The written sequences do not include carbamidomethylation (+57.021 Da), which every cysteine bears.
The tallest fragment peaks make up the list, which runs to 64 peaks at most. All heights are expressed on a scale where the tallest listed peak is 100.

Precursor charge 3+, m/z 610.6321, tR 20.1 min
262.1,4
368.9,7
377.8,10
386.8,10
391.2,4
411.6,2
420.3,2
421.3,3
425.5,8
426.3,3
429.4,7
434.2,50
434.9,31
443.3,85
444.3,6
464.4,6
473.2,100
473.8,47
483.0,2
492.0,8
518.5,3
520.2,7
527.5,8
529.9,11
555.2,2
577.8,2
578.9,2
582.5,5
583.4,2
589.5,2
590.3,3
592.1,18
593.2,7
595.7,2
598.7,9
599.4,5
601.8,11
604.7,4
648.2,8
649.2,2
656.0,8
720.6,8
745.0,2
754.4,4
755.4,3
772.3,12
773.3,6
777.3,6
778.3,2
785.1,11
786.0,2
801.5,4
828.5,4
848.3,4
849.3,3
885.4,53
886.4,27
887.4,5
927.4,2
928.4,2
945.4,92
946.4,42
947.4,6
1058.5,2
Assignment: RPMGQTTLPAEQEESR
Match confidence: very high
Alternatives: none
Error: +0.4 ppm
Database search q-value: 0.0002
Observed mass: 1828.874 Da
Peak assignments:
y8++: 473.2
y8+: 945.4
b8++: 443.3
b8+: 885.4
b8-H2O++: 434.2
y8+ isotope: 946.4
b8+ isotope: 886.4
b11++: 592.1
b7+: 772.3
y9++: 529.9
b14++: 785.1
b7-H2O++: 377.8
b7++: 386.8
b10++: 527.5
b13++: 720.6
b12++: 656.0
y5+: 648.2
b9++: 492.0
y4+: 520.2
y6+: 777.3
b7+ isotope: 773.3
b7-H2O+: 754.4
y7+: 848.3
y2+: 262.1
y3+: 391.2
y7+ isotope: 849.3
y6+ isotope: 778.3
y9+: 1058.5
y5+ isotope: 649.2

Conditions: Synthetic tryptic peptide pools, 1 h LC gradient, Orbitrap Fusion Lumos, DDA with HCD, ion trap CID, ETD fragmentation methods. Sample details: run type: standard; material: synthetic tryptic peptide pool. Which fragmentation method? CID. Fragment masses are of low resolution, good to about 0.5 m/z. These are synthetic peptides, not a digest.